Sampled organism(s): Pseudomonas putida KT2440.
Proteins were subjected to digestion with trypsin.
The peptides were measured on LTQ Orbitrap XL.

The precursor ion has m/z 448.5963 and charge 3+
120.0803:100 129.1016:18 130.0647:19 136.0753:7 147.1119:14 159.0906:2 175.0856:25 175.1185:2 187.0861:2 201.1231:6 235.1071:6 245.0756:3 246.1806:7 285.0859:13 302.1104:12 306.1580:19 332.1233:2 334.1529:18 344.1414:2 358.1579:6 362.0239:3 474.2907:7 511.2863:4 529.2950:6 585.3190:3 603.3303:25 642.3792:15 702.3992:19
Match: AKLESLVEDLVK, very high
Modified residues: none
Formula: C60H106N14O20
Calculated mass: 1342.7708 Da
Intensity explained: 35%
Backbone bonds with an ion: 6 of 11
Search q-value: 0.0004
Protein: Chaperone protein DnaK (dnaK, Q88DU2)
Residues: 303-314
Precursor neutral mass: 1342.767 Da
Stretches of unproven order: A1-S5, D9-L10
Marked peaks:
120.0803 100 ?
129.1016 18 y(1)-H2O
130.0647 19 ?
136.0753 7 ?
147.1119 14 y(1)
159.0906 2 ?
175.0856 25 ?
175.1185 2 ?
187.0861 2 ?
201.1231 6 ?
235.1071 6 ?
245.0756 3 ?
246.1806 7 y(2)
285.0859 13 ?
302.1104 12 ?
306.1580 19 ?
332.1233 2 ?
334.1529 18 ?
344.1414 2 internal VED
358.1579 6 internal EDL
362.0239 3 ?
474.2907 7 y(4)
511.2863 4 b(5)-H2O
529.2950 6 b(5)
585.3190 3 y(5)-H2O
603.3303 25 y(5)
642.3792 15 b(6)
702.3992 19 y(6)